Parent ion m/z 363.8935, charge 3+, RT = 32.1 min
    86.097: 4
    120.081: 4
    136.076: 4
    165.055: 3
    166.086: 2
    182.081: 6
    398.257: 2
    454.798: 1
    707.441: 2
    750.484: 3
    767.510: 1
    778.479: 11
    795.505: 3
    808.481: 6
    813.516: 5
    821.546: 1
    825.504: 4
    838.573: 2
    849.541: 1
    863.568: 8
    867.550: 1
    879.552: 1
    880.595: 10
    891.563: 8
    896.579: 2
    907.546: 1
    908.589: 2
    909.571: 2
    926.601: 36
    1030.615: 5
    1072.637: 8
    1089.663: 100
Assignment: RARARIALY
Confidence: 0.90
Calculated monoisotopic mass: 1088.6567 Da | Bonds covered: 2 of 8 | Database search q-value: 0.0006 | Protein's organism: Homo sapiens | Observed mass: 1088.659 Da | Residues whose order the peaks leave open: R1-A7
Fragment annotation: y1 +Y = 182.081 | b7 = 795.505 | b7^2+ = 398.257 | b8 +L = 908.589 | b8^2+ = 454.798 | b6-NH3 = 707.441 | b7-NH3 = 778.479 | b8-NH3 = 891.563 | a7 = 767.510 | a8 = 880.595 | prec = 1089.663 | imm(L/I) = 86.097 | imm(Y) = 136.076

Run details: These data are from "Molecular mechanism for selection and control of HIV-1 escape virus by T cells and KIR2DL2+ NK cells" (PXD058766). The study covers Homo sapiens and Human immunodeficiency virus 1. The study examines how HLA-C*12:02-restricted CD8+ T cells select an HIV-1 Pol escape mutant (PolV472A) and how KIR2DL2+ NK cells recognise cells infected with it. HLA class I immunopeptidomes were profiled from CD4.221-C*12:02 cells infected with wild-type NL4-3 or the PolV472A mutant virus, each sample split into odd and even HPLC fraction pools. Sample conditions: strain: CD4.221-C*12:02; material: B lymphoblastoid cells; treatment: HIV-1 NL4-3 PolV472A infection; genotype: virus Pol V472A mutant; time: 3 days post infection; extract: HLA class I peptides (W6/32 immunoprecipitation); fraction: odd fraction pool. The experiment did not involve protease digestion of the sample. Run on Q Exactive HF.